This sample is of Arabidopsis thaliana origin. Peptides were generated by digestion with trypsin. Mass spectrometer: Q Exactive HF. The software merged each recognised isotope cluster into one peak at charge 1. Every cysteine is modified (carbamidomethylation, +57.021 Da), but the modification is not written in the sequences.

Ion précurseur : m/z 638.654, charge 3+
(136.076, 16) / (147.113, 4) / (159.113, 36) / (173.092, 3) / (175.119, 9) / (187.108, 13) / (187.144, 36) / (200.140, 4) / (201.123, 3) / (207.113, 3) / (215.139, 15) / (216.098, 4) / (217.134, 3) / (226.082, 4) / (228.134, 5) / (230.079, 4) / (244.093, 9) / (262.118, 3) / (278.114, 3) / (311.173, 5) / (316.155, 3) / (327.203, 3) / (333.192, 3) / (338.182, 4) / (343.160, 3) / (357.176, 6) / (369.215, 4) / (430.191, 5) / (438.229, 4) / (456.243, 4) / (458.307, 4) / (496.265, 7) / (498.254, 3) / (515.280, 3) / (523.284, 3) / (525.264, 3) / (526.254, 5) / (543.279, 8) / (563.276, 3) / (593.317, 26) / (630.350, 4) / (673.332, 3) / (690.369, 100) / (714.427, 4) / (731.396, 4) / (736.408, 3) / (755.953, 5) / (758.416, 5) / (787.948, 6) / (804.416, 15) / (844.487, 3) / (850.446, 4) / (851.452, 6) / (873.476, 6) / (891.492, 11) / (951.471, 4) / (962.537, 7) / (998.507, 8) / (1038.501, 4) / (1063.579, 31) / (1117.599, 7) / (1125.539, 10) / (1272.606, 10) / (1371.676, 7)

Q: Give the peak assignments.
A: a2 (159.113), y1 (175.119), b2 (187.108), int(NI-CO) (200.140), int(EN-CO) (216.098), int(EN-H2O) (226.082), int(NI) (228.134), int(EN) (244.093), int(FN) (262.118), b3 (316.155), int(NIV) (327.203), int(VEN) (343.160), int(ENI) (357.176), b4 (430.191), int(VENI) (456.243), y4 (496.265), a5 (515.280), b5-H2O (525.264), b5-NH3 (526.254), b5 (543.279), y10 2+ (563.276), y5 (593.317), y6-NH3 (673.332), y6 (690.369), y7 (804.416), y8 (951.471), y9 (1038.501), y10 (1125.539), y11 (1272.606), y12 (1371.676)

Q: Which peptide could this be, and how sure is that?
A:
#1 SVENIVFSSFNPPPSHR - 99%

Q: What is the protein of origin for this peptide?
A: Clustered mitochondria protein (FMT, F4J5S1), residues 269 to 285; it is shared, with other genes numbering 5.

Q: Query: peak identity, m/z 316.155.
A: The ion b3 accounts for m/z 316.155: the first 3 residues (SVE), charge 1+.